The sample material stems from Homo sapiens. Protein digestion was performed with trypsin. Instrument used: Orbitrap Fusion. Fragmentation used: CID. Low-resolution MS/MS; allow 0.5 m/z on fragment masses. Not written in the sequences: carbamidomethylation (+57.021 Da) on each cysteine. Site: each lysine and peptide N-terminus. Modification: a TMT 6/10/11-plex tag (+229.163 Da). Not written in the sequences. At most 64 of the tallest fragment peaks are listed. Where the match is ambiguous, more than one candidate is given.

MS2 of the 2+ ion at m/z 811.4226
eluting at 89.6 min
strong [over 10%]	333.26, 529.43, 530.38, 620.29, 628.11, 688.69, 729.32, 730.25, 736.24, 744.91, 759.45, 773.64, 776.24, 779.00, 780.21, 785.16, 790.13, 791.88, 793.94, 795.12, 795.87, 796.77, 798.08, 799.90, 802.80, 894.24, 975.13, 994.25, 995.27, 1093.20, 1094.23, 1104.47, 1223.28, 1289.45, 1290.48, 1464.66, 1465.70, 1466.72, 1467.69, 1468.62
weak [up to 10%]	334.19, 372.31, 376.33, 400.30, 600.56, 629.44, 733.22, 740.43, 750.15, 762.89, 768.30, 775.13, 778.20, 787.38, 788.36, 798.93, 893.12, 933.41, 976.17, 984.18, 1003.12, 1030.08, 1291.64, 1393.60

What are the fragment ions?
y3 +ASR = 333.26, y6 +TAD = 620.29, y8 +SW = 893.12, y9 +T = 994.25, b2 +GI = 400.30, b3 +E = 529.43, b4 +V = 628.11, b5 +T = 729.32, b10 = 1289.45, a2 = 372.31, a4 = 600.56, parent-H2O++ = 802.80

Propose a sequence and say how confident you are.
  GIEVTSWTADASR - 0.99

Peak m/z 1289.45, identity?
m/z 1289.45 is due to b10, that is, the first 10 residues (GIEVTSWTAD), charge 1+.

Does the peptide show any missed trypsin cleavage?
Zero.

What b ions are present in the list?
b2, b3, b4, b5 and b10.

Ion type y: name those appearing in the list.
y3, y6, y8 and y9.